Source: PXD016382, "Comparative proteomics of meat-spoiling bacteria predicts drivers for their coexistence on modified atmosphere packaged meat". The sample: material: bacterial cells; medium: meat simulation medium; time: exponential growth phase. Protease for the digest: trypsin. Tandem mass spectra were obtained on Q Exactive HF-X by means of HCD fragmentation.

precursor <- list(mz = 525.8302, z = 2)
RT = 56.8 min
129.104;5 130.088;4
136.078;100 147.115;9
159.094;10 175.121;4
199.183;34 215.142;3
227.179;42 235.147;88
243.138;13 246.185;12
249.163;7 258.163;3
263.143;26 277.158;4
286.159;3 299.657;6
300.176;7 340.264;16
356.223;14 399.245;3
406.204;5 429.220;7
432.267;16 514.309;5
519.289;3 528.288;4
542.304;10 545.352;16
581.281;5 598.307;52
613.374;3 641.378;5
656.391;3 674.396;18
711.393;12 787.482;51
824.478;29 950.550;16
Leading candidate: LLLIPYYR [98%]
Modified residues: none
Calculated mass: 1049.6274 Da
Precursor mass error: +17.6 ppm
Share of listed intensity explained: 44%
Cleavages seen: 4 of 7
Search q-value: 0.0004
Identified fragments: 136.078 is Y immonium, 175.121 is y(1), 199.183 is a(2), 227.179 is b(2), 299.657 is y(4)^2, 340.264 is b(3), 581.281 is y(4)-NH3, 598.307 is y(4), 711.393 is y(5), 824.478 is y(6)